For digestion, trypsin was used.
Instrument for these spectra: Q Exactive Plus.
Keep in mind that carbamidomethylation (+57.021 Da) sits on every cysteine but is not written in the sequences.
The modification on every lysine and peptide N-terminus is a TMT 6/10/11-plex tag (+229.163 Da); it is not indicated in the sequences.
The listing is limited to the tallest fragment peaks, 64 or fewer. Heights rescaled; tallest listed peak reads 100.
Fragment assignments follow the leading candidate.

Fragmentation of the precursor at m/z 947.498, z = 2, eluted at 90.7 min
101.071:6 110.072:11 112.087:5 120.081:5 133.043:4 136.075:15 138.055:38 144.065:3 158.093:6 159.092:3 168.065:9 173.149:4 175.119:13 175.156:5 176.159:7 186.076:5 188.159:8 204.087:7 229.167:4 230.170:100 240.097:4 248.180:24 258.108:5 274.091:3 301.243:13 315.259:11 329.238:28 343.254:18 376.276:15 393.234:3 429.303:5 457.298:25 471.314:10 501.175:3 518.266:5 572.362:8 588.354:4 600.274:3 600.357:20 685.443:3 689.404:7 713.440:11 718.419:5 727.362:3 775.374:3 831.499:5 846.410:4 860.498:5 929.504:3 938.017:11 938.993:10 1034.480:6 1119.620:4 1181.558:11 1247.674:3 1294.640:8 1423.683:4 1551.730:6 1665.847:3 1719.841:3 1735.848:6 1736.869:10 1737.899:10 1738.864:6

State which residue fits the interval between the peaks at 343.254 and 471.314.
Delta = 128.060; match: glutamine (Q) (residue mass 128.059).

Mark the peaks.
y1 +R = 175.12 | y4 +QQS = 518.27 | y6 +QE = 775.37 | y7 +A = 846.41 | y9 +ST = 1034.48 | y10 +F = 1181.56 | y11 +I = 1294.64 | y12 +E = 1423.68 | y13 +Q = 1551.73 | b1 +L = 343.25 | b2 +Q = 471.31 | b3 +E = 600.36 | b4 +I = 713.44 | b5 +F = 860.50 | b8 +STA = 1119.62 | b9 +Q = 1247.67 | y1-NH3 = 158.09 | a1 = 315.26 | a3 = 572.36 | a4 = 685.44 | p-NH3^2+ = 938.99 | imm Q = 101.07 | imm R-NH3 = 112.09 | imm F = 120.08 | intact tag = 230.17

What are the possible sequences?
LQEIFSTAQEQQSR (99%)

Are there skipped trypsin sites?
No site was missed.

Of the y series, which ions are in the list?
y1, y4, y6, y7, y9, y10, y11, y12 and y13.

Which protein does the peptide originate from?
Apolipoprotein B (APOB, A0A8I3S4D1), residues 421 to 434; number of other genes with the same peptide: 1.

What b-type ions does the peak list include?
b1, b2, b3, b4, b5, b8 and b9.